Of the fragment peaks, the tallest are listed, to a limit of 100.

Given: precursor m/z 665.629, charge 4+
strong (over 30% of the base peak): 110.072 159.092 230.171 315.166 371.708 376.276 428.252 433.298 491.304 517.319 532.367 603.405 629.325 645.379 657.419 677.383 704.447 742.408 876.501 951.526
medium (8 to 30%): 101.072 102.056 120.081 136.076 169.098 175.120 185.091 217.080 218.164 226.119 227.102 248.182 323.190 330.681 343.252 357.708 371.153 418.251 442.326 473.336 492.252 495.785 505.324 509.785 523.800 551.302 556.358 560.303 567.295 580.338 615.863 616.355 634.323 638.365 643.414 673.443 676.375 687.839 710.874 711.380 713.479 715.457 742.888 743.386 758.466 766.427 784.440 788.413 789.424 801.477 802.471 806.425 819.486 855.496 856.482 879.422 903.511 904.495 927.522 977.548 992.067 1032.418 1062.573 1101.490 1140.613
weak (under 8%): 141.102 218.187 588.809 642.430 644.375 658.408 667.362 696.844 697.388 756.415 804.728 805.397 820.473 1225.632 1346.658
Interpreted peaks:
mz,ion
101.072,Q immonium
102.056,E immonium
159.092,W immonium
230.171,intact tag
315.166,int. LNS
330.681,y3-NH3^2
376.276,y1
418.251,b2
491.304,y2
517.319,b3
645.379,b4
657.419,b8^2
677.383,y3
758.466,b5
788.413,y4-H2O
806.425,y4
951.526,y12^2
992.067,b14^2
Rank 1: [+229.1629]-STVQLPTK[+229.1629]PLNSEEWDK[+229.1629]
Confidence: 99%
Runners-up: none found
Intensity explained: 32%; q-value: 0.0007; Neutral mass: 2658.487 Da; Stretches of unproven order: S1-T2, P6-K8, P9-E13

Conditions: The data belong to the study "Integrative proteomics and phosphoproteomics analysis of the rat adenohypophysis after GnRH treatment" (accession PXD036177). Species sampled: Rattus norvegicus. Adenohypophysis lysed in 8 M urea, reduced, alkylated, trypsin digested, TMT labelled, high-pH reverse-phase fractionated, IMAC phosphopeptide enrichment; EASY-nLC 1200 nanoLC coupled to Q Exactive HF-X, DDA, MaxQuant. Sample details: material: adenohypophysis; multiplexed conditions: negative control and GnRH (gonadorelin) treated. Peptides were generated by digestion with trypsin. Fragmentation method: HCD.